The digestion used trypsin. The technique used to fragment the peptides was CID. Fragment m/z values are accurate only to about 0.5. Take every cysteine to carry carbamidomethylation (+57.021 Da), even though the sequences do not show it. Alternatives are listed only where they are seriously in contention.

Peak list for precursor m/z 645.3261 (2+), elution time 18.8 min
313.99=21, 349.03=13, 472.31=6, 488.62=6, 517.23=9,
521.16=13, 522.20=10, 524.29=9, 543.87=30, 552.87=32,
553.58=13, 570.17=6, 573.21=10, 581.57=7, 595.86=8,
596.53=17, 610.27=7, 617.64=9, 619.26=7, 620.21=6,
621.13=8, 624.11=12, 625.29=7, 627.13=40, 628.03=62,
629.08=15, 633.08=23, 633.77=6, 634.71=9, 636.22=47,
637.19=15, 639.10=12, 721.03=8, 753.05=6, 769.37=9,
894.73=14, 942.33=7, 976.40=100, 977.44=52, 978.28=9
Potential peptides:
- ANQPASTVTASSR, near certain
Modified residues: none; Elemental formula: C51H88N18O21; Precursor mass error: +0.4 ppm; Explained intensity: 46%; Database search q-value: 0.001; Neutral mass: 1288.638 Da; Order taken from the database: A1-N2, P4-V8, T9-A10, S11-R13
Labelled peaks: b(3) at 313.99; y(3) at 349.03; y(10)²⁺ at 488.62; y(5) at 521.16; y(11)-H2O²⁺ at 543.87; y(11)²⁺ at 552.87; parent-H2O²⁺ at 636.22; b(8) at 769.37; y(10) at 976.40; y(10) 13C at 977.44